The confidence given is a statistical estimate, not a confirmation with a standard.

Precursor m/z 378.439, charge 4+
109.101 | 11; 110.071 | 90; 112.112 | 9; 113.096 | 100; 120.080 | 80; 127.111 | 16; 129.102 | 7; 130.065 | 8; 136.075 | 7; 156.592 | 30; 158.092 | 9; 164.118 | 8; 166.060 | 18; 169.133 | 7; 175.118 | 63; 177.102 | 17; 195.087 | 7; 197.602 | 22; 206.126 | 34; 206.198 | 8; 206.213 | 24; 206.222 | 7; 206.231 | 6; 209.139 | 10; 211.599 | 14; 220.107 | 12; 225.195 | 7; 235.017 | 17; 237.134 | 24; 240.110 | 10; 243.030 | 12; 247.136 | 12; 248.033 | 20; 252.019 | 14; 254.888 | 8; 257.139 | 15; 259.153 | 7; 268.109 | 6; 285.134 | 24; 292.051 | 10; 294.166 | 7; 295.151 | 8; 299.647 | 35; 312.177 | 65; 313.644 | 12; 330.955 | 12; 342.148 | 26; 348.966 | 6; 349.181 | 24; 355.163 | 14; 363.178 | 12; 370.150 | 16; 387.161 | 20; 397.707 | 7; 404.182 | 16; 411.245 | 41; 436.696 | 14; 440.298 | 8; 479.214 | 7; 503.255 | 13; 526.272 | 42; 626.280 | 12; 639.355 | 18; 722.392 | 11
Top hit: VHFHGFM(+15.99)LDVHR
Probability: 0.99
Mods: oxidation on M7
Elemental formula: C69H99N21O16S
Monoisotopic mass: 1509.7299 Da
Bonds covered: 7 of 11
Taxon: Mus musculus
Order taken from the database: V1-H2, F3-F6
Explained peaks:
109.101 | 11 = unassigned; 110.071 | 90 = H immonium; 112.112 | 9 = unassigned; 113.096 | 100 = unassigned; 120.080 | 80 = F immonium; 127.111 | 16 = unassigned; 129.102 | 7 = unassigned; 130.065 | 8 = unassigned; 136.075 | 7 = unassigned; 156.592 | 30 = y2++; 158.092 | 9 = y1-NH3+; 164.118 | 8 = unassigned; 166.060 | 18 = unassigned; 169.133 | 7 = unassigned; 175.118 | 63 = y1+; 177.102 | 17 = unassigned; 195.087 | 7 = int(HG); 197.602 | 22 = unassigned; 206.126 | 34 = y3++; 206.198 | 8 = unassigned; 206.213 | 24 = unassigned; 206.222 | 7 = unassigned; 206.231 | 6 = unassigned; 209.139 | 10 = a2+; 211.599 | 14 = unassigned; 220.107 | 12 = unassigned; 225.195 | 7 = unassigned; 235.017 | 17 = unassigned; 237.134 | 24 = b2+; 240.110 | 10 = unassigned; 243.030 | 12 = unassigned; 247.136 | 12 = unassigned; 248.033 | 20 = unassigned; 252.019 | 14 = unassigned; 254.888 | 8 = unassigned; 257.139 | 15 = int(HF-CO); 259.153 | 7 = unassigned; 268.109 | 6 = unassigned; 285.134 | 24 = int(HF); 292.051 | 10 = unassigned; 294.166 | 7 = y2-H2O+; 295.151 | 8 = y2-NH3+; 299.647 | 35 = unassigned; 312.177 | 65 = y2+; 313.644 | 12 = unassigned; 330.955 | 12 = unassigned; 342.148 | 26 = unassigned; 348.966 | 6 = unassigned; 349.181 | 24 = unassigned; 355.163 | 14 = unassigned; 363.178 | 12 = b6++; 370.150 | 16 = unassigned; 387.161 | 20 = unassigned; 397.707 | 7 = unassigned; 404.182 | 16 = unassigned; 411.245 | 41 = y3+; 436.696 | 14 = b7++; 440.298 | 8 = unassigned; 479.214 | 7 = int(HFHG); 503.255 | 13 = unassigned; 526.272 | 42 = y4+; 626.280 | 12 = unassigned; 639.355 | 18 = y5+; 722.392 | 11 = y6-CH4SO+

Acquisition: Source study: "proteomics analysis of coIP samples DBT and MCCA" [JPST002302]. The sample under study is from Mus musculus. Sample details: genotype: wild type; treatment: anti-MCCA antibody pull-down. The proteins were cleaved with trypsin. Mass spectrometer Q Exactive, fragmentation HCD.